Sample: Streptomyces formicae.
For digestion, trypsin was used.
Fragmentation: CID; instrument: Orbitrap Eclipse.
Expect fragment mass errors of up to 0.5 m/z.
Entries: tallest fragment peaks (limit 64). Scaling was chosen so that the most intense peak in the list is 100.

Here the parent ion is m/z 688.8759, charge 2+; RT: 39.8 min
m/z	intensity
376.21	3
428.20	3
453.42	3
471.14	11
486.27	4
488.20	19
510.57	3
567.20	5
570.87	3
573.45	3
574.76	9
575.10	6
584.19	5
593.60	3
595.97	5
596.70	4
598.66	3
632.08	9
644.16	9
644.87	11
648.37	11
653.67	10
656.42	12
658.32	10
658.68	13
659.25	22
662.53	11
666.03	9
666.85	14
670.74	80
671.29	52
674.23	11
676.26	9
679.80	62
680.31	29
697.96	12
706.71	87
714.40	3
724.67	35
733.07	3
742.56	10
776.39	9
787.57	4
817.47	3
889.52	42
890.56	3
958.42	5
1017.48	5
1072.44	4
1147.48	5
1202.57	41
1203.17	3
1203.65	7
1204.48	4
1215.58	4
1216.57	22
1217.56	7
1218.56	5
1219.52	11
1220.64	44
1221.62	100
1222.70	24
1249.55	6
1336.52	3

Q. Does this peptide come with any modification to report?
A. Modified: yes (a TMTpro tag on the N-terminus).

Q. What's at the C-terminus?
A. R, that is, arginine.

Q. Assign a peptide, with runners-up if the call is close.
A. (tmtpro)-NTQQLPTDR
ID confidence: high, 95%

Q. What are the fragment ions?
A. 488.20 y4; 958.42 y8; 648.37 b3; 776.39 b4; 889.52 b5; 1202.57 b8; 471.14 y4-NH3 or y8-H2O++; 679.80 prec-H2O++; 890.56 b5 iso1

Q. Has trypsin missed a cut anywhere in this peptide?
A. Count: 0.

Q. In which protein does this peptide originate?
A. Forsythia cell detaching factor protein (KY5_6874c, A0A291QJY9), residues 336 to 344.